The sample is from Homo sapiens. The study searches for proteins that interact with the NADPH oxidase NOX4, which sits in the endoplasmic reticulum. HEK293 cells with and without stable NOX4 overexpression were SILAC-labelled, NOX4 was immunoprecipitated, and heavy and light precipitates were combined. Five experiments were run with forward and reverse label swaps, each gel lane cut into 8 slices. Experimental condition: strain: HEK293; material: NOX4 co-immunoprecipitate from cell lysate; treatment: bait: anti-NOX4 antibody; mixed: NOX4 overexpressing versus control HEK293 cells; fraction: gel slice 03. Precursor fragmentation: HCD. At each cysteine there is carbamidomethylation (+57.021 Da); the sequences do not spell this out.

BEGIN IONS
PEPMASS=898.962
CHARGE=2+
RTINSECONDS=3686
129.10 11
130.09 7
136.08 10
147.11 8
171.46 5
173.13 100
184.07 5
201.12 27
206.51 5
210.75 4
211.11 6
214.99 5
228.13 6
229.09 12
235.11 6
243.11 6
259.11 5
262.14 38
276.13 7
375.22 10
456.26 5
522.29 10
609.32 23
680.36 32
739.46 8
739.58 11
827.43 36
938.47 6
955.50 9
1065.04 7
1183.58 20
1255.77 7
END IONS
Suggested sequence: (carb)-Q(deam)IKSLNNQFASFIDK (prob. 65%) or (carb)-QIKSLNNQFASFIDK with an M+1 precursor (prob. 20%) or (carb)-QIKSLNN(deam)QFASFIDK (prob. 5%)
Protein: Keratin, type II cytoskeletal 1 (KRT1, P04264)
Residues: 183-197
Organism: Homo sapiens
Peak identities (top candidate):
- SL-28 internal, 173.13
- y2, 262.14
- y7, 827.43
- y6, 680.36
- SL internal, 201.12
- y5, 609.32
- y10, 1183.58
- NN internal, 229.09
- y1-18, 129.10
- y4, 522.29
- y3, 375.22
- y8, 955.50
- y1, 147.11
- y1-17, 130.09
- QF internal, 276.13
- SF internal, 235.11
- y8-17, 938.47
- NQ internal, 243.11
- LN internal, 228.13